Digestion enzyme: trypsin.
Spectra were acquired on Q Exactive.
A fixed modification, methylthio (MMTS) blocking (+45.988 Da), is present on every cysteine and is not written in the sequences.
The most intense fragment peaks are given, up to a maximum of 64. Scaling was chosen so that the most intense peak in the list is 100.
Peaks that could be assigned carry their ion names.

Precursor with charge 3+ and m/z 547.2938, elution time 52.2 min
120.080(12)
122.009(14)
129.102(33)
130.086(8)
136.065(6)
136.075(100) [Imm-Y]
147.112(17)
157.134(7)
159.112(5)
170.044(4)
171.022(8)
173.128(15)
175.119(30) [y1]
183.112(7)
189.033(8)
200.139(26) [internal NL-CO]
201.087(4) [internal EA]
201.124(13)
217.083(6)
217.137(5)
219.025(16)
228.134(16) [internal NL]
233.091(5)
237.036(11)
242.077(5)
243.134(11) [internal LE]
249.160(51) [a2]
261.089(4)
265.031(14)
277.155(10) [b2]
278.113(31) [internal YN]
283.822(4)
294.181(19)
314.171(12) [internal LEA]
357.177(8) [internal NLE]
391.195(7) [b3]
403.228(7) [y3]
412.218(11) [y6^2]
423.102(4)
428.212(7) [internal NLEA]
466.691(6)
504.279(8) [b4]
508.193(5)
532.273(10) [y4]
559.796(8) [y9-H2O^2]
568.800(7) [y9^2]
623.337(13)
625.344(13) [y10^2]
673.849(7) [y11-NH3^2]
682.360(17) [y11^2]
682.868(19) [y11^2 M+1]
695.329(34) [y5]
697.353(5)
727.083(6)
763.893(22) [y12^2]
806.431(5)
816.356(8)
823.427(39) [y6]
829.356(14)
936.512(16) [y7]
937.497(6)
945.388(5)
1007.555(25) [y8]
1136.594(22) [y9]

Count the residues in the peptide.
13 amino acid residues.

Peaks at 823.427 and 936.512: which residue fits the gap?
The gap is 113.085, which matches leucine or isoleucine (L/I), residue mass 113.084.

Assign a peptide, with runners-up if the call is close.
IYNLEAIKYELDR 99%

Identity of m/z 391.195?
m/z 391.195: b3, the first 3 residues (IYN), charge 1+.

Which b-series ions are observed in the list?
b2, b3 and b4.